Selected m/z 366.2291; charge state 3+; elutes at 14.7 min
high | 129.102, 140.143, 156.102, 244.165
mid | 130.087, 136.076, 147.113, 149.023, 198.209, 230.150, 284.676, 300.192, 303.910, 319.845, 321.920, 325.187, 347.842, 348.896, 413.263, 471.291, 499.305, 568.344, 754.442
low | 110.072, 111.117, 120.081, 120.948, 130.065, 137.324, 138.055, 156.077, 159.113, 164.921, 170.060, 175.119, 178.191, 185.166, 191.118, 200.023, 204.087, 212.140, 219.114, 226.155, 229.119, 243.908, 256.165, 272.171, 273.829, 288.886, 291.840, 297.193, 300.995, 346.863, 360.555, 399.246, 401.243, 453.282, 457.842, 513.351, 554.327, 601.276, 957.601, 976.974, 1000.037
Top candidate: VK[+72.0211]TKPAGVPK
How sure: 0.90
Could also be: none found
Molecular formula: C50H89N13O14; Explained intensity: 41%; Bond coverage: 8 of 9; Protein match: Obscurin (LOC113216036, A0A9C6X593); Residues: 2018-2027; Residues whose order the peaks leave open: A6-G7
Peak identities: y1 = 147.113, y2 = 244.165, y5 = 471.291, y6 = 568.344, y6^2 = 284.676, y8^2 = 399.246, y9^2 = 499.305, b2 = 300.192, b3 = 401.243, b7 = 754.442, y1-H2O = 129.102, y1-NH3 = 130.087, y2-H2O = 226.155, b4-H2O^2 = 256.165, p-NH3^3 = 360.555, internal-KPA = 297.193, internal-PAGV = 325.187

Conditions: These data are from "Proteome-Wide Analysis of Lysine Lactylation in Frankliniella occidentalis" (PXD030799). organism=Frankliniella sp. BIOUG14947-G11. The sample: material: whole insect; extract: anti-lactyllysine immunoaffinity enrichment. The peptides result from digestion with trypsin. Acquisition: HCD on Q Exactive HF.